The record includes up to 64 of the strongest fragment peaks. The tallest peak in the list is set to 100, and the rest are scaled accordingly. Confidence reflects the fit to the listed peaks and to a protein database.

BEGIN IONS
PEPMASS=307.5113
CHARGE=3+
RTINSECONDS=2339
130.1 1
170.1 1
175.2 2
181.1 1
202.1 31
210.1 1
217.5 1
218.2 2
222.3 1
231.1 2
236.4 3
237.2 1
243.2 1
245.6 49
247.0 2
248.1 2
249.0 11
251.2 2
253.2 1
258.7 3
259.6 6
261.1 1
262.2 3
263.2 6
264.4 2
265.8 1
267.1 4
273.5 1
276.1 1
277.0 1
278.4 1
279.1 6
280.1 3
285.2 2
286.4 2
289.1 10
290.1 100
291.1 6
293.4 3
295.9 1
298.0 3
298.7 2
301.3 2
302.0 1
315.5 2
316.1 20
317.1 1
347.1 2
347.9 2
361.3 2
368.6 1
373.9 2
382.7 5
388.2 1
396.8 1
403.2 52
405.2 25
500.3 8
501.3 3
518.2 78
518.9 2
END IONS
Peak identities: [(290.1, "y2"), (518.2, "b4"), (403.2, "y3"), (202.1, "y3++"), (405.2, "b3"), (316.1, "b5++"), (500.3, "b4-H2O"), (259.6, "b4++"), (501.3, "b4-H2O isotope"), (258.7, "y4++"), (175.2, "y1"), (373.9, "b6++")]
Plausible peptides:
- KFEIIDR (high)
PTMs: none | Formula: C42H69N11O12 | Monoisotopic mass: 919.5127 Da | Matched intensity: 67% | Backbone bonds with an ion: 4 of 6 | Precursor neutral mass: 919.512 Da | Residues whose order the peaks leave open: K1-E3

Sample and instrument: The origin of the sample is Staphylococcus aureus subsp. aureus str. Newman. Sample details: strain: Newman; material: cells; medium: chemically defined medium without methionine; treatment: methionine addition after methionine deprivation; dose: 10 mM methionine; time: 240 min after methionine addition; method: Orbitrap Elite, label-free. Proteins were proteolysed with trypsin. The fragments were produced by CID. MS2 resolution: low (0.5 m/z tolerance).